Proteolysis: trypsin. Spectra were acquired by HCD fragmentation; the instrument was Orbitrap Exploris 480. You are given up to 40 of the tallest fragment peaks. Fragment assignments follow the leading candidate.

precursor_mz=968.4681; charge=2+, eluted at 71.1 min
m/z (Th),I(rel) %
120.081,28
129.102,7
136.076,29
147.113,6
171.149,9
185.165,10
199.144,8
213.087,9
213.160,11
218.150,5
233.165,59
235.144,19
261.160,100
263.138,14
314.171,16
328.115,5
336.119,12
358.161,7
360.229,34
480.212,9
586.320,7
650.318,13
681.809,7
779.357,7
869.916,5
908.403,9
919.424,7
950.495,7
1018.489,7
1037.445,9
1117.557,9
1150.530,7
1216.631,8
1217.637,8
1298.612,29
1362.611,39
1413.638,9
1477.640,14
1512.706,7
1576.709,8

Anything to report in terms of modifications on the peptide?
Yes, the peptide has oxidation on M14.

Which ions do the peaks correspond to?
261.16 b2, 233.17 a2, 1362.61 y12, 360.23 b3, 1298.61 y12-CH4SO, 120.08 imm. F, 314.17 internal-VVD, 1477.64 y13, 650.32 y6, 213.16 internal-LV, 185.17 internal-LV-CO, 171.15 internal-VV-CO, 1037.45 y9, 480.21 y4, 1413.64 y13-CH4SO, 213.09 internal-DP, 908.40 y8, 1576.71 y14, 199.14 internal-VV, 681.81 y12^2+, 1150.53 y10, 358.16 internal-DLE, 586.32 y6-CH4SO, 779.36 y7, 129.10 y1-H2O, 1512.71 y14-CH4SO, 147.11 y1, 328.12 internal-DPD, 218.15 y2

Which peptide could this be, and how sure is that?
FLVVDPDLEEEGIM(ox)DAK
ID confidence: 0.99